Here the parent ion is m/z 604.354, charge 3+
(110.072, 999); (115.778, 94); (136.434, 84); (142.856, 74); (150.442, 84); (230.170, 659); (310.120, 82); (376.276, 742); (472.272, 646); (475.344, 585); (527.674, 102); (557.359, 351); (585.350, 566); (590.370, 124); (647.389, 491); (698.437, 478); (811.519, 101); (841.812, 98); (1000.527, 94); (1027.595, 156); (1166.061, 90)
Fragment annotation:
110.072  Imm-H
230.170  intact tag
376.276  y1
472.272  b3
475.344  y2
557.359  a4
585.350  b4
590.370  y3
647.389  y4
698.437  b5
811.519  b6
1000.527  y7
1027.595  b8
Candidate sequences: {"[TMT6plex]-GANILLTDHGDVK[TMT6plex]": "firm"}
PTMs: a TMT 6/10/11-plex tag on the N-terminus and a TMT 6/10/11-plex tag on K13 | Chemical formula: C74[13C]8H137N19[15N]2O24 | Bond coverage: 9 of 12 | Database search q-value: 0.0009 | Source protein: Mitogen-activated protein kinase kinase kinase kinase 5 (MAP4K5, Q9Y4K4) | Residues: 143-155 | Residues the ladder does not order: G1-N3, T7-D8

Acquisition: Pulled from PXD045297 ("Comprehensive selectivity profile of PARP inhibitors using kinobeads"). Organism: Homo sapiens. Kinobeads competition pull-down with PARP inhibitors (olaparib, talazoparib, niraparib) in a lysate mix of human cell lines and placenta, in a 9-point dose-response with TMT quantification. The aim is to find kinase off-targets of each inhibitor. The sample: material: lysate mix of HEK293, K-562, HepG2 cells and placenta; method: kinobeads pull-down, TMT labelled. Digestion: trypsin.